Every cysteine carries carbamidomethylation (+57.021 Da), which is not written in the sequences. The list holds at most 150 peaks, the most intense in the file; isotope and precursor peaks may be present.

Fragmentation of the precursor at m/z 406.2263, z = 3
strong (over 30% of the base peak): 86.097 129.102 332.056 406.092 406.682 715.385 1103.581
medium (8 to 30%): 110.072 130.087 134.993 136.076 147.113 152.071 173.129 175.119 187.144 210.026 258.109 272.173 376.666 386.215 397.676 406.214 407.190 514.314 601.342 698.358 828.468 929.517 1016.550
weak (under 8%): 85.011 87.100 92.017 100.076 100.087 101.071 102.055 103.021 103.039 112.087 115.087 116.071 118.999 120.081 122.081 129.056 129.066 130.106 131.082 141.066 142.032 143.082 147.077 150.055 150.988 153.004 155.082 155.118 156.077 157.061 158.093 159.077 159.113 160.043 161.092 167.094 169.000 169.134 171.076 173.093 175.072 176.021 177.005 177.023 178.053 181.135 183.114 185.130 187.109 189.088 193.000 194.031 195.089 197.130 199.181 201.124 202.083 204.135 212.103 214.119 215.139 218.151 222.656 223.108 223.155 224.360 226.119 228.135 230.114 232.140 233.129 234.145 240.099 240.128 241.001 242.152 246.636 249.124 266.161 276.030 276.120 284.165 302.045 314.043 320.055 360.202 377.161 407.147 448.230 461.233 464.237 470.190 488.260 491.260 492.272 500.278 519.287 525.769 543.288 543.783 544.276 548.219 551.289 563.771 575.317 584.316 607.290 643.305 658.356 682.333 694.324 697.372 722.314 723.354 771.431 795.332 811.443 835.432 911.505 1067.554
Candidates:
1) ISSTLNSKNPR (prob. 0.99)
Mods: none
Elemental formula: C50H89N17O18
Calculated monoisotopic mass: 1215.6571 Da
Error: -0.1 ppm
Explained intensity: 47%
Backbone bonds with an ion: 10 of 10
Taxon: Saccharomyces cerevisiae
Measured neutral mass: 1215.657 Da
Fragment assignments: 175.119 (y1), 272.173 (y2), 386.215 (y3), 514.314 (y4), 601.342 (y5), 715.385 (y6), 828.468 (y7), 929.517 (y8), 1016.550 (y9), 1103.581 (y10), 201.124 (b2), 158.093 (y1-NH3), 584.316 (y5-NH3), 697.372 (y6-H2O), 698.358 (y6-NH3), 811.443 (y7-NH3), 911.505 (y8-H2O), 543.288 (y10-H2O++), 543.783 (y10-NH3++), 183.114 (b2-H2O), 173.129 (a2), 147.077 (internal-SS-CO), 157.061 (internal-SS-H2O), 161.092 (internal-ST-CO), 171.076 (internal-ST-H2O), 175.072 (internal-SS), 187.144 (internal-TL-CO), 189.088 (internal-ST), 197.130 (internal-TL-H2O), 202.083 (internal-NS), 212.103 (internal-NP), 215.139 (internal-TL), 228.135 (internal-LN), 258.109 (internal-SST-H2O), 276.120 (internal-SST), 86.097 (imm L/I), 112.087 (imm R-NH3), 87.100 (imm L/I iso1)

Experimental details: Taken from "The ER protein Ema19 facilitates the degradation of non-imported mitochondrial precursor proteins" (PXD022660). Species in the dataset: Chlamydomonas reinhardtii and Saccharomyces cerevisiae. Digestion: trypsin. The mass spectrometer used for acquisition was Q Exactive HF. Multiply charged fragments may be listed at their singly charged m/z, since the data were charge-deconvoluted.